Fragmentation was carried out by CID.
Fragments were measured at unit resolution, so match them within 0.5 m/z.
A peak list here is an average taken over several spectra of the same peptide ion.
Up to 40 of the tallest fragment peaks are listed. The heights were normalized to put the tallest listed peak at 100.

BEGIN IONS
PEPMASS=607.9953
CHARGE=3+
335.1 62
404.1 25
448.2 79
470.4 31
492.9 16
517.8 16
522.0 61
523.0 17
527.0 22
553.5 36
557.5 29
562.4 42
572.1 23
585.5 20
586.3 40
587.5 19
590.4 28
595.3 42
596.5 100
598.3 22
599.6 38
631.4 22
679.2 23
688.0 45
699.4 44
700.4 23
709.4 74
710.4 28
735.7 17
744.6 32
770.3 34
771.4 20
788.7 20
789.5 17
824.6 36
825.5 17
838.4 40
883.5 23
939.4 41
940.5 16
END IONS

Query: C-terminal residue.
R (arginine).

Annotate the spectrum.
335.1 → y(2) +C(+57.02)R
448.2 → y(3) +L
595.3 → y(4) +F
709.4 → y(5) +N
838.4 → y(6) +E
939.4 → y(7) +T
470.4 → y(7) 2+
527.0 → y(8) 2+ +L
562.4 → y(9) 2+ +A
586.3 → b(5)
699.4 → b(6) +I
883.5 → b(8) +AL
492.9 → b(9) 2+ +T
557.5 → b(10) 2+ +E
688.0 → b(12) 2+ +NF
744.6 → b(13) 2+ +L
824.6 → b(14) 2+ +C(+57.02)
517.8 → y(8)-H2O 2+
700.4 → b(6) isotope
710.4 → y(5) isotope
940.5 → y(7) isotope

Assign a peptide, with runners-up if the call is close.
VKNMIIALTENFLC(+57.02)R [firm]

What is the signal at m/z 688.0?
m/z 688.0: b(12) 2+, the first 12 residues (VKNMIIALTENF), charge 2+.

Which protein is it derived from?
UDP-glucuronosyltransferase 1A1 (Ugt1a1, Q64550), residues 212 to 226.